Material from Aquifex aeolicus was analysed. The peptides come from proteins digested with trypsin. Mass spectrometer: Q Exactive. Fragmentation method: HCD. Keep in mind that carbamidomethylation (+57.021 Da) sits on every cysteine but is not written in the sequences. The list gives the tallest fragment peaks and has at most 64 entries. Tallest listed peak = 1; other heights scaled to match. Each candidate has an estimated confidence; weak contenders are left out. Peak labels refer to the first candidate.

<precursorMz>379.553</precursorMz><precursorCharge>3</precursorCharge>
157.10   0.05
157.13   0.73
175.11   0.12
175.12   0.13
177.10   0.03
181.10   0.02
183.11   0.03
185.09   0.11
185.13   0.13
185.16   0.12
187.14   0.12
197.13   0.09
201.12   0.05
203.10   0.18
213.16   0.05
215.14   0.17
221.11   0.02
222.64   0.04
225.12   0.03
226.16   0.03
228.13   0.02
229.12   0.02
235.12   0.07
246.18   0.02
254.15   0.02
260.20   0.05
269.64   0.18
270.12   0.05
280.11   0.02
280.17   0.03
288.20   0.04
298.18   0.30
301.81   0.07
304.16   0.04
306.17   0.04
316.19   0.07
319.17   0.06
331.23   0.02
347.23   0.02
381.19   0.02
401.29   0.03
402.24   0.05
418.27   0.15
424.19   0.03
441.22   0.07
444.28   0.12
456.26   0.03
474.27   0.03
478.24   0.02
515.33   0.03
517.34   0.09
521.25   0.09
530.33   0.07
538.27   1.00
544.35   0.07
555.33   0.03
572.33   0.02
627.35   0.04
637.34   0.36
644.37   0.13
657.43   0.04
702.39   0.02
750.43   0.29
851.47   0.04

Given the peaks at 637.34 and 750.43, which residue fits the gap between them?
Difference 113.09, in line with leucine or isoleucine (L/I) (residue mass 113.08).

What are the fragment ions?
ion	m/z
y1+ +R	175.12
y2+ +E	304.16
y3+ +H	441.22
y3++	221.11
y4+ +P	538.27
y4++	269.64
y5+ +V	637.34
y5++	319.17
y6+ +I	750.43
y7+ +T	851.47
b2+ +AI	185.13
y3-NH3+	424.19
y4-NH3+	521.25
a2+	157.13
internal-TT-CO	175.11
internal-TT-H2O	185.09
internal-IV-CO	185.16
internal-IT-CO	187.14
internal-VP	197.13
internal-TT	203.10
internal-IV	213.16
internal-IT	215.14
internal-PH	235.12
internal-ITT-H2O	298.18
internal-ITT	316.19

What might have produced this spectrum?
AITTIVPHER (high, 99%)

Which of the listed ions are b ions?
b2.

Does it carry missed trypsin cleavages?
Missed cleavages: none.

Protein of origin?
RNA-binding protein Hfq (hfq, O66512), residues 57 to 66.

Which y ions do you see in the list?
y1, y2, y3, y4, y5, y6 and y7.